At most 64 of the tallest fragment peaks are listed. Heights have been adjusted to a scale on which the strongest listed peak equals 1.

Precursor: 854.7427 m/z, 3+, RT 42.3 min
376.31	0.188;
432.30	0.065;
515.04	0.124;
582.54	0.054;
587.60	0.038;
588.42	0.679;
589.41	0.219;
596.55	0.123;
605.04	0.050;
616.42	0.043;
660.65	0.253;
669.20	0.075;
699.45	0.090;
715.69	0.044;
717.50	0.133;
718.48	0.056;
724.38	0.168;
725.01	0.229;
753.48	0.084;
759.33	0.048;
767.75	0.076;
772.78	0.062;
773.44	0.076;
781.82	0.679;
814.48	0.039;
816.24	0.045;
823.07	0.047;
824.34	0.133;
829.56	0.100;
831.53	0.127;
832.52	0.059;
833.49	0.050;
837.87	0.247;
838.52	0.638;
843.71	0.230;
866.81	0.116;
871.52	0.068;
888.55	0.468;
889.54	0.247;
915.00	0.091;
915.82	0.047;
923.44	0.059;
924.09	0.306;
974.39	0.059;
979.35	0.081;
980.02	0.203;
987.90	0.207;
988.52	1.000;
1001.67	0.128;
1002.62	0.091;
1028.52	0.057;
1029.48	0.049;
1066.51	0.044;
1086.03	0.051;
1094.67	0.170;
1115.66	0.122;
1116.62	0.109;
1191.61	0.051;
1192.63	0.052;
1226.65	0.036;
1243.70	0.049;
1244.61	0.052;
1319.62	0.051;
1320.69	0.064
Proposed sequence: (+229.16)-AMPSHC(+57.02)DYQQNLGNEPDK(+229.16)
How sure: firm, 99%
Formula: C102[13C]8H170N28[15N]2O36S2; Monoisotopic mass: 2561.2045 Da; Explained intensity: 54%; Bonds covered: 13 of 17; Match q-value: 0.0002; Protein: NEDD4-binding protein 2-like 2 (N4BP2L2, Q92802); Protein's organism: Homo sapiens; Order not shown by the fragments: A1-M2, P3-S4, C6-D7, P16-D17
Matched peaks: y3 588.42, b11(2+) 781.82, y6 888.55, b9(2+) 660.65, b12(2+) 837.87, y6 M+1 889.54, y3 M+1 589.41, b15(2+) 987.90, y1 376.31, b10(2+) 724.38, y4 717.50, y7 1001.67, y5 831.53, b7(2+) 515.04, b8(2+) 596.55, y8 1115.66, b13(2+) 866.81, y7 M+1 1002.62, y4-H2O 699.45, b5 753.48, y6-NH3 871.52, b2 432.30, b14(2+) 923.44, y5 M+1 832.52, b7 1028.52, y4 M+1 718.48, b8 1191.61, b9 1319.62, y9 1243.70, b4 616.42, y5-NH3 814.48, y9-NH3 1226.65

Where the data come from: The origin of the sample is Homo sapiens. Proteins were digested with trypsin. Tandem mass spectra were obtained on Orbitrap Fusion Lumos by means of CID fragmentation. MS2 resolution: low (0.5 m/z tolerance).